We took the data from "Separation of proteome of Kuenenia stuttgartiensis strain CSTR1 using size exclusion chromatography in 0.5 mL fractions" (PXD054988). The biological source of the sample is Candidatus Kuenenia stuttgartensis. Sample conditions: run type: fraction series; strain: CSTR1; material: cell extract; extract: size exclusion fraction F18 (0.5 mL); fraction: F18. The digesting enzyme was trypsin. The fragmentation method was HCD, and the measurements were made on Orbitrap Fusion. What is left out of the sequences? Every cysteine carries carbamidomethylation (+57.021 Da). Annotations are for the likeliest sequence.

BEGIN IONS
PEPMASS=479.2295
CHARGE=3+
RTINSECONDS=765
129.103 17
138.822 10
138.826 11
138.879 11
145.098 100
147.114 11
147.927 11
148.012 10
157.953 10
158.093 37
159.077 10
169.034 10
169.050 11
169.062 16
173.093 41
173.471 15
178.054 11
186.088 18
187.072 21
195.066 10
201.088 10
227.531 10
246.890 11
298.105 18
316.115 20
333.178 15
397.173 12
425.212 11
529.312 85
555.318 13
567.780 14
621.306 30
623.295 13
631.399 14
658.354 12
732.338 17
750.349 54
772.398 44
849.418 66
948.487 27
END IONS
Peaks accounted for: {"y1-H2O": 129.103, "a2": 145.098, "y1": 147.114, "EG-CO internal": 159.077, "EG-H2O internal": 169.062, "b2": 173.093, "EG internal": 187.072, "AE internal": 201.088, "EGE-H2O internal": 298.105, "EGE internal": 316.115, "y3": 333.178, "y7^2": 425.212, "y10^2": 567.780, "y5": 621.306, "y11-H2O^2": 623.295, "y6-H2O": 732.338, "y6": 750.349, "y7": 849.418, "y8": 948.487}
Shortlist:
1. TAEGEVVECKGEK (99%)
Modifications: only the fixed ones | Error: +0.4 ppm | Source protein: Putative beta-lactamase-inhibitor-like PepSY-like domain-containing protein (KsCSTR_11970, Q1PYA3) | Position in protein: 164-176 | Organism: Kuenenia stuttgartiensis | Order not shown by the fragments: T1-A2, G4-E5, C9-K10, G11-E12